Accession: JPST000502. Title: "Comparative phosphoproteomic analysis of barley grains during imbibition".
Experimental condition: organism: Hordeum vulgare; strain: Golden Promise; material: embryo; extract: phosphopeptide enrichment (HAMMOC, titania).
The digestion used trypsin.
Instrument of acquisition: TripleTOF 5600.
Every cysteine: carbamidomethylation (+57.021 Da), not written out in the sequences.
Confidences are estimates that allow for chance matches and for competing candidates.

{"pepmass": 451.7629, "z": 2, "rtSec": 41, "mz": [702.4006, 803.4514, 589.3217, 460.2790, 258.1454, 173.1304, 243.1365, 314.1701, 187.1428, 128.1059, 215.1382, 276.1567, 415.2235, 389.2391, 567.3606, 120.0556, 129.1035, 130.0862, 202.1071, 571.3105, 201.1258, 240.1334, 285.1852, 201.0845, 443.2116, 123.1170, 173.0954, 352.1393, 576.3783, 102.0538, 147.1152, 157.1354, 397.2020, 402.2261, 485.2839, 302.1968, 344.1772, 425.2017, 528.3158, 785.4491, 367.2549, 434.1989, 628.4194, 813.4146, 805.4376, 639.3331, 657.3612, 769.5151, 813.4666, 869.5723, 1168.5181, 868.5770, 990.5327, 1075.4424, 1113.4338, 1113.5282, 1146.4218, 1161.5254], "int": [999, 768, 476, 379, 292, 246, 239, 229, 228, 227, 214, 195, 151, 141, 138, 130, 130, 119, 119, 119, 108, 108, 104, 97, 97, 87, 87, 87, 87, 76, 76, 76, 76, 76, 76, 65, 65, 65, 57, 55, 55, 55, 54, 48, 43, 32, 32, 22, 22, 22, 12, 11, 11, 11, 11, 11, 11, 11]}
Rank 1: VTIEALEK
Match confidence: 0.99
Measured neutral mass: 901.511 Da
Stretches of unproven order: none
Ions assigned:
y1-H2O: 129.1035
y1-NH3: 130.0862
y1: 147.1152
a2: 173.1304
internal TI-CO: 187.1428
b2: 201.1258
internal TI: 215.1382
internal IE: 243.1365
y2-H2O: 258.1454
y2: 276.1567
internal IEA: 314.1701
y3: 389.2391
y7(2+): 402.2261
internal TIEA: 415.2235
y4: 460.2790
y5-H2O: 571.3105
y5: 589.3217
y6: 702.4006
y7-H2O: 785.4491
y7: 803.4514